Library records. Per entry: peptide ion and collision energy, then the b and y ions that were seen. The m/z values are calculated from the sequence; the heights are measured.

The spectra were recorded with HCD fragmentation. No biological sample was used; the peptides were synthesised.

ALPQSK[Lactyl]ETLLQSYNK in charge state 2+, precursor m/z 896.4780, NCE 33
```
- 147.113=11 "y1"
- 185.128=6 "b2"
- 261.156=19 "y2"
- 424.219=13 "y3"
- 511.251=32 "y4"
- 639.310=19 "y5"
- 752.394=27 "y6"
- 804.417=100 "y13(2+)"
- 865.478=13 "y7"
- 927.478=2 "b8"
- 966.525=29 "y8"
- 1095.568=31 "y9"
- 1295.684=14 "y10"
- 1382.716=60 "y11"
- 1510.775=8 "y12"
- 1607.828=11 "y13"
```

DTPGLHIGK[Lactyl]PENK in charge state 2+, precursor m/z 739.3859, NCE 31
```
- 147.113=26 "y1"
- 217.082=13 "b2"
- 261.156=36 "y2"
- 371.156=20 "b4"
- 429.240=6 "y7(2+)"
- 484.240=5 "b5"
- 487.251=64 "y4"
- 497.769=8 "y8(2+)"
- 582.822=2 "y10(2+)"
- 621.299=14 "b6"
- 631.349=100 "y11(2+)"
- 681.872=13 "y12(2+)"
- 687.367=1 "y5"
- 734.383=19 "b7"
- 744.389=44 "y6"
- 791.405=5 "b8"
- 857.473=29 "y7"
- 991.521=20 "b9"
- 994.532=25 "y8"
- 1107.616=2 "y9"
- 1217.616=5 "b11"
- 1261.690=12 "y11"
- 1331.659=3 "b12"
```

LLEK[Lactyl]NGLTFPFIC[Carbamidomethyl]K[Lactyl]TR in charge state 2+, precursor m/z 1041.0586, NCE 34
```
- 175.119=100 "y1"
- 227.175=43 "b2"
- 276.167=13 "y2"
- 1088.599=69 "b9"
```

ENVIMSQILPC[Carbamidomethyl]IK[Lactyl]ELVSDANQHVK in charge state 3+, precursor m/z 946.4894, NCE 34
```
- 147.113=8 "y1"
- 244.093=100 "b2"
- 246.181=5 "y2"
- 343.161=73 "b3"
- 383.240=17 "y3"
- 456.245=14 "b4"
- 511.299=4 "y4"
- 587.286=5 "b5"
- 625.342=8 "y5"
- 674.318=2 "b6"
- 696.379=22 "y6"
- 802.376=5 "b7"
- 811.406=15 "y7"
- 898.438=58 "y8"
- 915.460=4 "b8"
- 997.506=31 "y9"
- 1028.544=4 "b9"
- 1110.590=25 "y10"
- 1239.633=27 "y11"
- 1439.749=26 "y12"
- 1552.833=9 "y13"
```